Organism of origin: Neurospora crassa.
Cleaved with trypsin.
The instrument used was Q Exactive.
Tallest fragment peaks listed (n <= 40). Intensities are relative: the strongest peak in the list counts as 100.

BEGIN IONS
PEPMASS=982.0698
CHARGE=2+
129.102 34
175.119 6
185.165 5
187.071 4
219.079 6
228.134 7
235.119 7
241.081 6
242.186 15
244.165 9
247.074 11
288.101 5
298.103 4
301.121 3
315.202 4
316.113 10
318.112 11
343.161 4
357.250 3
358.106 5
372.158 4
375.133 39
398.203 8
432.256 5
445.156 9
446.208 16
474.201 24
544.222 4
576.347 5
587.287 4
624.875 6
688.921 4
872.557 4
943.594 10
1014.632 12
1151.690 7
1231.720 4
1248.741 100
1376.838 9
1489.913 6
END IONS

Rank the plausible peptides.
  DMAGVLKPHAATLLIGSIR (0.90)

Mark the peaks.
  175.119 y1
  432.256 y4
  872.557 y8
  943.594 y9
  1014.632 y10
  1151.690 y11
  576.347 y11(2+)
  1248.741 y12
  624.875 y12(2+)
  1376.838 y13
  688.921 y13(2+)
  1489.913 y14
  247.074 b2
  318.112 b3
  375.133 b4
  474.201 b5
  587.287 b6
  1231.720 y12-17
  219.079 a2
  446.208 a5
  228.134 AGV internal
  235.119 PH internal
  242.186 LK internal

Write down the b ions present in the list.
b2, b3, b4, b5 and b6.

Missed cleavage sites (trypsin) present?
The peptide contains none.

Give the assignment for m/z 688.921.
The annotation at m/z 688.921 is y13(2+), which stands for the last 13 residues (KPHAATLLIGSIR), charge 2+.

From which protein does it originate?
Pyruvate carboxylase (suc, Q7SHV6), residues 753 to 771.